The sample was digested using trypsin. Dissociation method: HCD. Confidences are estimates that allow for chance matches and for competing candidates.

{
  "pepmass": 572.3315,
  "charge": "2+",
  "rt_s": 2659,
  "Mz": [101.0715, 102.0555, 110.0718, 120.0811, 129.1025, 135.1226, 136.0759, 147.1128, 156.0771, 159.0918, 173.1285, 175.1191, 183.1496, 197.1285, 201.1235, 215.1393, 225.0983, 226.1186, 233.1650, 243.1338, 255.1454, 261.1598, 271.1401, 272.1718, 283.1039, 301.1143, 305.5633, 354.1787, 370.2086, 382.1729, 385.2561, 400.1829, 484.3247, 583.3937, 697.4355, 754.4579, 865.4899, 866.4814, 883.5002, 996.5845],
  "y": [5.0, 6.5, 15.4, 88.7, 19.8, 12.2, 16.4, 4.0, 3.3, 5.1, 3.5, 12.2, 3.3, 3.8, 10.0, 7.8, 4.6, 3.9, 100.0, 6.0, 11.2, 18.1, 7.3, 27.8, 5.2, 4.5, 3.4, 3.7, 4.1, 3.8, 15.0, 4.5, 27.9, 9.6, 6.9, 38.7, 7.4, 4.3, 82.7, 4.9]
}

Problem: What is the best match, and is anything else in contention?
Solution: {"FIEGNVVIPR": "very strong"}

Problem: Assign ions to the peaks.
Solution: E immonium 102.0555 | F immonium 120.0811 | y(1) 175.1191 | int. IE-CO 215.1393 | a(2) 233.1650 | int. IE 243.1338 | y(2)-NH3 255.1454 | b(2) 261.1598 | int. GNV 271.1401 | y(2) 272.1718 | int. EGN-H2O 283.1039 | int. EGN 301.1143 | int. GNVV 370.2086 | y(3) 385.2561 | int. EGNV 400.1829 | y(4) 484.3247 | y(5) 583.3937 | y(6) 697.4355 | y(7) 754.4579 | y(8)-H2O 865.4899 | y(8)-NH3 866.4814 | y(8) 883.5002 | y(9) 996.5845

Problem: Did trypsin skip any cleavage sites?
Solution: Missed cleavages: none.